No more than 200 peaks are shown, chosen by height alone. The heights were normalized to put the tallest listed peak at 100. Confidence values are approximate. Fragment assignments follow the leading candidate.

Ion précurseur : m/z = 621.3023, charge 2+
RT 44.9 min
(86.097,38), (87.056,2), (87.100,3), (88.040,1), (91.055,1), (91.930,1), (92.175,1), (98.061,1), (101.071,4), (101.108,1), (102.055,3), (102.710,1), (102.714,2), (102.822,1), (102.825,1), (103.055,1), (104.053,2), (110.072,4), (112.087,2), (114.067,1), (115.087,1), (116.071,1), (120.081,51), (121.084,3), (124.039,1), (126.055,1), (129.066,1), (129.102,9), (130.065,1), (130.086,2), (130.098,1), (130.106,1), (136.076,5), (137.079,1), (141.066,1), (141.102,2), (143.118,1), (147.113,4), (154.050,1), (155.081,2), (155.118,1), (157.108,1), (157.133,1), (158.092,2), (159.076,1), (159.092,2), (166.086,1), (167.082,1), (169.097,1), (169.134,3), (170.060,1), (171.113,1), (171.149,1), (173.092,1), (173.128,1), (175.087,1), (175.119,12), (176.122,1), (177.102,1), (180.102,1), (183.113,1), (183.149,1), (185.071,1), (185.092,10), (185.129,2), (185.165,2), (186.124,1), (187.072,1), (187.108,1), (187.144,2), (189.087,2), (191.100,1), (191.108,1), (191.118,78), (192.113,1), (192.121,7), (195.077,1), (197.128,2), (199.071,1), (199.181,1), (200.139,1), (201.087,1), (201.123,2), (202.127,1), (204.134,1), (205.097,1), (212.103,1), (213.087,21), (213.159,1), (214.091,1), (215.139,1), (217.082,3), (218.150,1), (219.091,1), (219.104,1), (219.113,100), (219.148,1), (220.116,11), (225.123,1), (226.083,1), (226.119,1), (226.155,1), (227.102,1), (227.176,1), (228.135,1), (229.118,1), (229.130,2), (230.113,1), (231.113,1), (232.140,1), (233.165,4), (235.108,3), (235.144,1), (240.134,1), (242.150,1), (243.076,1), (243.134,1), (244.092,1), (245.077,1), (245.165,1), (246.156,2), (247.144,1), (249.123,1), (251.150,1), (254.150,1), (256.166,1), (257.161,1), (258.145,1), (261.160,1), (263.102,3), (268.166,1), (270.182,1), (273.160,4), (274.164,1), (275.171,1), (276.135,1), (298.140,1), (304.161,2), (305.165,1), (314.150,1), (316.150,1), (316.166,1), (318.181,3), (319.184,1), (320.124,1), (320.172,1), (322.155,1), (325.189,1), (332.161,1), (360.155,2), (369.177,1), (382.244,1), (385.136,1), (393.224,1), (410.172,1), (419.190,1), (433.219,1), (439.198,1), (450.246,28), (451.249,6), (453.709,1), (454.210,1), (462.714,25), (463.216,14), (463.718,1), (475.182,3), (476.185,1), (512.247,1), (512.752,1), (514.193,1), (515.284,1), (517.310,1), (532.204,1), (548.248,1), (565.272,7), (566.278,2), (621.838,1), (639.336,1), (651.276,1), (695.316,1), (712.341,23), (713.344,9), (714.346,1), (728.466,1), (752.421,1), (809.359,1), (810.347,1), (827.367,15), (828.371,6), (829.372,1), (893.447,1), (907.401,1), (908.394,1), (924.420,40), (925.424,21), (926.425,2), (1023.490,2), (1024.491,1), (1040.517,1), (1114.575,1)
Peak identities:
m/z 175.119: y1 +R
m/z 246.156: y2 +A
m/z 393.224: y3 +F
m/z 450.246: y4 +G
m/z 565.272: y5 +D
m/z 712.341: y6 +F
m/z 827.367: y7 +D
m/z 924.420: y8 +P
m/z 462.714: y8^2
m/z 1023.490: y9 +V
m/z 512.247: y9^2
m/z 219.113: b2 +AF
m/z 318.181: b3 +V
m/z 157.108: y1-H2O
m/z 158.092: y1-NH3
m/z 229.130: y2-NH3
m/z 433.219: y4-NH3
m/z 548.248: y5-NH3
m/z 695.316: y6-NH3
m/z 809.359: y7-H2O
m/z 810.347: y7-NH3
m/z 907.401: y8-NH3
m/z 453.709: y8-H2O^2
m/z 191.118: a2
m/z 169.134: internal VP-CO
m/z 177.102: internal GF-CO
m/z 185.092: internal PD-CO
m/z 197.128: internal VP
m/z 205.097: internal GF
m/z 213.087: internal PD
m/z 219.148: internal FV-CO
m/z 235.108: internal DF-CO
m/z 247.144: internal FV
m/z 263.102: internal DF
m/z 276.135: internal GFA
m/z 320.124: internal FDG
m/z 360.155: internal PDF
m/z 475.182: internal PDFD
m/z 532.204: internal PDFDG
m/z 88.040: Imm-D
m/z 112.087: Imm-R-NH3
m/z 120.081: Imm-F
m/z 121.084: Imm-F+i
m/z 176.122: y1+i
m/z 192.121: a2+i
m/z 214.091: internal PD+i
m/z 220.116: b2+i
m/z 319.184: b3+i
m/z 451.249: y4+i
m/z 454.210: y8-H2O^2+i
m/z 463.216: y8^2+i
m/z 463.718: y8^2+2i
m/z 476.185: internal PDFD+i
m/z 512.752: y9^2+i
m/z 566.278: y5+i
m/z 713.344: y6+i
m/z 714.346: y6+2i
m/z 828.371: y7+i
m/z 829.372: y7+2i
m/z 925.424: y8+i
m/z 926.425: y8+2i
m/z 1024.491: y9+i
Matches:
#1 AFVPDFDGFAR - 0.99
Mods: none; Calculated mass: 1240.5877 Da; Mass error: +1.9 ppm; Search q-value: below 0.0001; Protein match: 2,3-bisphosphoglycerate-independent phosphoglycerate mutase (gpmI, B6EHF5); Position in protein: 278-288; Observed mass: 1240.590 Da; Stretches of unproven order: A1-F2

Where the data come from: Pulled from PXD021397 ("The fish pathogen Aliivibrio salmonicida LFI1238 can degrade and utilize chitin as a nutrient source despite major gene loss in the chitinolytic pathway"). Species: Aliivibrio salmonicida LFI1238. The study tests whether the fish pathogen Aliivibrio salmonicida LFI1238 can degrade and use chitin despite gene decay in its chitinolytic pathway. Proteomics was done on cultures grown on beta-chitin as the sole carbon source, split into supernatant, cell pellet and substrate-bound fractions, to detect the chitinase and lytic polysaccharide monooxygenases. The sample: strain: LFI1238; medium: minimal medium with 1% beta-chitin as sole carbon source; time: mid-exponential phase. Proteins were subjected to digestion with trypsin. Fragmentation by HCD; spectra measured on Q Exactive.